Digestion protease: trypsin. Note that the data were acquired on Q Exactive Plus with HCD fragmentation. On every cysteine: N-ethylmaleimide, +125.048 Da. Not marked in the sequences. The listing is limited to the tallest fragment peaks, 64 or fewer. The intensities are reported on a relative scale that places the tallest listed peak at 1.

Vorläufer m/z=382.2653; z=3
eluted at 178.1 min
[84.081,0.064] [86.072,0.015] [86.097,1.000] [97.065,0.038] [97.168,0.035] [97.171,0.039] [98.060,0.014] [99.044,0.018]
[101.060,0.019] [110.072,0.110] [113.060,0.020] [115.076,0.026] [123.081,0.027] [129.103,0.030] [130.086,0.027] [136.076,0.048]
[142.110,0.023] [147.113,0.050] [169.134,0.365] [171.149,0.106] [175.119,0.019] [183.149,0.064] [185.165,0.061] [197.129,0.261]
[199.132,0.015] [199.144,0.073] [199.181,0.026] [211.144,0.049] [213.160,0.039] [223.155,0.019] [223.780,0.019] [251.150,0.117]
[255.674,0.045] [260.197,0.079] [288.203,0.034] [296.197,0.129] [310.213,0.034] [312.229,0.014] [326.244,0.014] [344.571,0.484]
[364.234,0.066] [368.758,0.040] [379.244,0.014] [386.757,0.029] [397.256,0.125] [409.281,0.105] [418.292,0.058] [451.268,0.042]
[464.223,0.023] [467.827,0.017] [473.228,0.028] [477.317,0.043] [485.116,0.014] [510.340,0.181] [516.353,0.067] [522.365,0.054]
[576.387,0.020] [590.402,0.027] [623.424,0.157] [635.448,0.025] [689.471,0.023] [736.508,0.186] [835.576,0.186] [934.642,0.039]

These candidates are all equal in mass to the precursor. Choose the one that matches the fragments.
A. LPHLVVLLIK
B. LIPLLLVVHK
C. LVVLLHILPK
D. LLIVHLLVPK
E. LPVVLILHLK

Choice E (LPVVLILHLK). Matched b and y fragment ions: 7 for A, 2 for B, 4 for C, 4 for D and 19 for E.

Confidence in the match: confident
Peaks accounted for: 86.097 immonium L/I, 344.571 y9 3+, 169.134 internal PV-CO, 197.129 internal PV, 736.508 y6, 835.576 y7, 510.340 y4, 623.424 y5, 296.197 internal PVV, 397.256 y3, 251.150 internal LH, 110.072 immonium H, 171.149 internal VV-CO, 409.281 b4, 260.197 y2, 199.144 internal VV, 516.353 y9 2+, 364.234 internal ILH, 84.081 immonium K-NH3, 183.149 a2, 185.165 internal VL-CO, 418.292 y7 2+, 522.365 b5, 147.113 y1, 211.144 b2, 255.674 y4 2+, 477.317 internal LILH, 368.758 y6 2+, 934.642 y8, 213.160 internal VL, 310.213 b3, 129.103 y1-H2O, 130.086 y1-NH3, 635.448 b6, 223.155 internal LH-CO, 467.827 y8 2+, 199.132 y3 2+, 379.244 y3-H2O, 326.244 internal VLI, 312.229 internal VVL